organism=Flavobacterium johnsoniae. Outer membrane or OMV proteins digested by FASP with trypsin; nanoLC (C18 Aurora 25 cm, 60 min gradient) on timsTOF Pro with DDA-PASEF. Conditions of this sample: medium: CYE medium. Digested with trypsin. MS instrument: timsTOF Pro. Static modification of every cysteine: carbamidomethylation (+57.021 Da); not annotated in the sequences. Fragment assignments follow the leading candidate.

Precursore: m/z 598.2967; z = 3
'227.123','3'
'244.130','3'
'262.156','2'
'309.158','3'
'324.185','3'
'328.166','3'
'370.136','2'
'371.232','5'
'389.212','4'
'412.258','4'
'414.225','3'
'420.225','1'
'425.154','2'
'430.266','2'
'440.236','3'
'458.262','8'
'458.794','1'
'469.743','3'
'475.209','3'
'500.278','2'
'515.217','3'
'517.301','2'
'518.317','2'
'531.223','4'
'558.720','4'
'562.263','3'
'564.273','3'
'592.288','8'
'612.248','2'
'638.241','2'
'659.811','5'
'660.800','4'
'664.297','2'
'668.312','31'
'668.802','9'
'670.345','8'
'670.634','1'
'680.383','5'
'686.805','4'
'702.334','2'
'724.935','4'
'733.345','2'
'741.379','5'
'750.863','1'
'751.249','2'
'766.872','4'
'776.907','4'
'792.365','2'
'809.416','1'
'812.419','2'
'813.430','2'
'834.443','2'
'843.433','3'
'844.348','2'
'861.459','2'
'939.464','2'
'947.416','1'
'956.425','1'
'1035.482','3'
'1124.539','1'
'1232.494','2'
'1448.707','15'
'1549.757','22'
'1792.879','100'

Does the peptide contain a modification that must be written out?
No, there is none to report.

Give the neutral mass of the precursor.
Computed: 1791.868 Da. Method: (m/z − 1.00728) × 3.

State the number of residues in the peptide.
Residue count: 15.

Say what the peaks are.
244.130 is b2; 389.212 is y3; 420.225 is int. YKQ; 430.266 is a4; 458.262 is b4; 500.278 is y4-NH3; 517.301 is y4; 592.288 is precursor-H2O+++; 659.811 is y11-NH3++; 668.312 is y11++; 670.345 is b6; 680.383 is y5; 741.379 is b7; 766.872 is b13++; 809.416 is y6; 1035.482 is y8-NH3; 1448.707 is y12; 1549.757 is y13; 1792.879 is precursor

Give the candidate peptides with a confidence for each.
DKTLPDANEEYKQNK (0.99)

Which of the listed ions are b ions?
b2, b4, b6, b7 and b13.

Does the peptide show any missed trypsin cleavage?
2 left uncut: after K2 and K12.

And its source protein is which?
Tetratricopeptide repeat-containing protein (SAMN05444388_10994, A0A1M5S280), residues 22 to 36.

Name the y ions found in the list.
y3, y4, y5, y6, y11, y12 and y13.